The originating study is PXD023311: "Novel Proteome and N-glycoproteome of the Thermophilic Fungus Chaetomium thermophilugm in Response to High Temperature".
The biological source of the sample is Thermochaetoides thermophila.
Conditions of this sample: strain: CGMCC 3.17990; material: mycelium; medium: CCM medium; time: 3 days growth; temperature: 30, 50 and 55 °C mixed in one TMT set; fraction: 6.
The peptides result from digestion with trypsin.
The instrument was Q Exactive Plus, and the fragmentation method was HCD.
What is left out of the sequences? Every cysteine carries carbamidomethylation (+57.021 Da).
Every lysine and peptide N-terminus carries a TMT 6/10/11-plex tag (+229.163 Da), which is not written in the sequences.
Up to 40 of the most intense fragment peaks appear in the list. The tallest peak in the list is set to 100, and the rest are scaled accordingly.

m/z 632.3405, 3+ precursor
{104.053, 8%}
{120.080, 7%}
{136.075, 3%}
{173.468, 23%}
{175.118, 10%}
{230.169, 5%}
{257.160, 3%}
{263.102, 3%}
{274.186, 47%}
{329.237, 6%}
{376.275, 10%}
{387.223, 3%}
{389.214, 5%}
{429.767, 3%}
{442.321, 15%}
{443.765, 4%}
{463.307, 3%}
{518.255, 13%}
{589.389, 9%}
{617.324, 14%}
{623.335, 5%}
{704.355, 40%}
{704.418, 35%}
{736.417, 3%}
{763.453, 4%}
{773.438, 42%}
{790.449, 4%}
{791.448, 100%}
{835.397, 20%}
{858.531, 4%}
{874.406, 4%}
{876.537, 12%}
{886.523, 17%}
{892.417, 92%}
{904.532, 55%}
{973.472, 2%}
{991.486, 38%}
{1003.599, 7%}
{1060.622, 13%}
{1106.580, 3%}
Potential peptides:
1. VIFDSIVGMSVEDVR: 99%
Modified residues: only the fixed ones; Mass error: -4.0 ppm; Cleavages seen: 14 of 14; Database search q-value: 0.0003; Neutral mass: 1894.000 Da
Labelled peaks: 104.053 = imm. M, 120.080 = imm. F, 175.118 = y1, 230.169 = cleaved tag, 257.160 = y2-NH3, 263.102 = int(FD), 274.186 = y2, 329.237 = b1, 389.214 = y3, 442.321 = b2, 518.255 = y4, 589.389 = b3, 617.324 = y5, 704.355 = y6, 704.418 = b4, 763.453 = a5, 773.438 = b5-H2O, 791.448 = b5, 835.397 = y7, 874.406 = y8-H2O, 876.537 = a6, 886.523 = b6-H2O, 892.417 = y8, 904.532 = b6, 973.472 = y9-H2O, 991.486 = y9, 1003.599 = b7, 1060.622 = b8